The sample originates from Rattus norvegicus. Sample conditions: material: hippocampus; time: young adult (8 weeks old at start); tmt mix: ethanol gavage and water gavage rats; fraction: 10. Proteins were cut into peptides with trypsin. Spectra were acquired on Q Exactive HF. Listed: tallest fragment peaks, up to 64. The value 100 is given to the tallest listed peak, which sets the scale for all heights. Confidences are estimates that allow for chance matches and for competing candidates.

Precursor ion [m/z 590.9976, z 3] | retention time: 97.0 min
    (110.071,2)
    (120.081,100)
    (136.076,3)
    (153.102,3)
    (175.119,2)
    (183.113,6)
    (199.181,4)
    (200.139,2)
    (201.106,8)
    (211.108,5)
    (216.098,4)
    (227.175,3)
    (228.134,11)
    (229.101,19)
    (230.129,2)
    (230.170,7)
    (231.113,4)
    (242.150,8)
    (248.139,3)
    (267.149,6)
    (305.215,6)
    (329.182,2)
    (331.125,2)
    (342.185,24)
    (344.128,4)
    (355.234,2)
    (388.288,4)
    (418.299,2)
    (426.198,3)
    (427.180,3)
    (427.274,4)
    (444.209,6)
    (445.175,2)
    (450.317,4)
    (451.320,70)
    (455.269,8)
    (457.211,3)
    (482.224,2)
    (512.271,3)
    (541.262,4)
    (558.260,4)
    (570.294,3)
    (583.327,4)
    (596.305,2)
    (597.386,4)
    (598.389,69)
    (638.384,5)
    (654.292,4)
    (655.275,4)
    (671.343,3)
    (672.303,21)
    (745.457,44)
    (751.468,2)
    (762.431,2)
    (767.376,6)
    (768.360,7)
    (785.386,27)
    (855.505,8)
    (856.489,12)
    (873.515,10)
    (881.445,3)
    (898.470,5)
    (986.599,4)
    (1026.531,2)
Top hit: LNTDPMLLQFFK[TMTpro] (99%)
Mods: a TMTpro tag on K12; Precursor mass error: -0.1 ppm; Backbone bonds with an ion: 10 of 11; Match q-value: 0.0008; Protein match: Ubiquitin carboxyl-terminal hydrolase 7 (Usp7, Q4VSI4); Residues: 831-842; Order taken from the database: L1-N2
Matched peaks: 451.320 -> y1; 598.389 -> y2; 745.457 -> y3; 873.515 -> y4; 986.599 -> y5; 228.134 -> b2; 329.182 -> b3; 444.209 -> b4; 541.262 -> b5; 672.303 -> b6; 785.386 -> b7; 898.470 -> b8; 1026.531 -> b9; 855.505 -> y4-H2O; 856.489 -> y4-NH3; 211.108 -> b2-NH3; 426.198 -> b4-H2O; 427.180 -> b4-NH3; 654.292 -> b6-H2O; 655.275 -> b6-NH3; 767.376 -> b7-H2O; 768.360 -> b7-NH3; 881.445 -> b8-NH3; 200.139 -> a2; 199.181 -> int LL-CO; 201.106 -> int PM-CO; 216.098 -> int NT; 227.175 -> int LL; 229.101 -> int PM; 242.150 -> int LQ; 331.125 -> int NTD; 342.185 -> int PML; 344.128 -> int DPM; 355.234 -> int LLQ; 445.175 -> int TDPM; 455.269 -> int PMLL; 457.211 -> int DPML; 583.327 -> int PMLLQ; 120.081 -> imm(F); 305.215 -> intact tag